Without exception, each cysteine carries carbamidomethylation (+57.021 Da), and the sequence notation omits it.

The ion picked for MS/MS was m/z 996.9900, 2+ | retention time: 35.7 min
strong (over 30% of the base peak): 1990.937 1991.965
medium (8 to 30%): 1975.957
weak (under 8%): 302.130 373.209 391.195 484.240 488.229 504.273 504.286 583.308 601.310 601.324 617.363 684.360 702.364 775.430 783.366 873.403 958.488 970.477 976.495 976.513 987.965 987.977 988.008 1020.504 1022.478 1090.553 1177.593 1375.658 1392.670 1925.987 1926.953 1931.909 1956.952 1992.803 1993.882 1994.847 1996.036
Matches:
1. VSDVSLTNSNSNGTLIDTR, 0.99
Mods: none | Chemical formula: C80H137N25O34 | Monoisotopic mass: 1991.9760 Da | Precursor error: -5.3 ppm | Bonds covered: 11 of 18 | Residues whose order the peaks leave open: V1-D3, V4-S5, S11-N12, G13-T14, D17-R19
What each peak is: 302.130 = b3, 391.195 = y3, 488.229 = b5, 504.273 = y4, 583.308 = b6-18, 601.324 = b6, 617.363 = y5, 684.360 = b7-18, 702.364 = b7, 775.430 = y7, 958.488 = y9-18, 976.513 = y9, 987.977 = precursor-18^2, 1090.553 = y10, 1177.593 = y11, 1375.658 = y13-17, 1392.670 = y13

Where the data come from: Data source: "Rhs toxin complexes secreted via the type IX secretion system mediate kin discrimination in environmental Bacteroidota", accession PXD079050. Source organism: Chryseobacterium nematophagum. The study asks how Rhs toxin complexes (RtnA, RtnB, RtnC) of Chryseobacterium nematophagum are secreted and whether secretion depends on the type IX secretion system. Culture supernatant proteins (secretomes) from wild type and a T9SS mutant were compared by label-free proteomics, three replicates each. Sample conditions: material: culture supernatant (secreted proteins); genotype: wild type; time: overnight culture; extract: TCA precipitation. Cleaved with trypsin. These spectra were measured on timsTOF HT.